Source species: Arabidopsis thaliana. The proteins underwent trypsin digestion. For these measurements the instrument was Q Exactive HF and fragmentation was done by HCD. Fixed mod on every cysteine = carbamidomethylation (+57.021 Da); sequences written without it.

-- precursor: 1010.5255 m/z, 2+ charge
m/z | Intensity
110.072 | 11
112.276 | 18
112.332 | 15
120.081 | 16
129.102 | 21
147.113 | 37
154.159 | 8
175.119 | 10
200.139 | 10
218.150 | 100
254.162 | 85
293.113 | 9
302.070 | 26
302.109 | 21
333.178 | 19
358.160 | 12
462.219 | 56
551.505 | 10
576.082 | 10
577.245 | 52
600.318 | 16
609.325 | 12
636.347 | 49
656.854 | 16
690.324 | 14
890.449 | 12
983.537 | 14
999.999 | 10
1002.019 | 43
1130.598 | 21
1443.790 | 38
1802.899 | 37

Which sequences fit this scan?
RPGPIDAYLFSLIDEDAK
Conf.: confident, 99%
Other contenders: none in contention

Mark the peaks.
y(1) +K at 147.11, y(2) +A at 218.15, y(3) +D at 333.18, y(4) +E at 462.22, y(5) +D at 577.25, y(6) +I at 690.32, y(8) +SL at 890.45, b(2) +RP at 254.16, b(6) at 636.35, b(9) +AYL at 983.54, b(10) +F at 1130.60, b(11)²⁺ +S at 609.33, b(13) +LI at 1443.79, b(16) +DED at 1802.90, y(1)-H2O at 129.10, y(2)-H2O at 200.14, b(11)-H2O²⁺ at 600.32, b(12)-H2O²⁺ at 656.85, prec-NH3²⁺ at 1002.02, internal IDE at 358.16, immonium F at 120.08

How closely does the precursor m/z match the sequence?
The calculated m/z comes out at 1010.5229, for an error of +2.5 ppm.

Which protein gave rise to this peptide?
Glucan endo-1,3-beta-glucosidase 6 (At5g58090, Q93Z08), residues 298 to 315.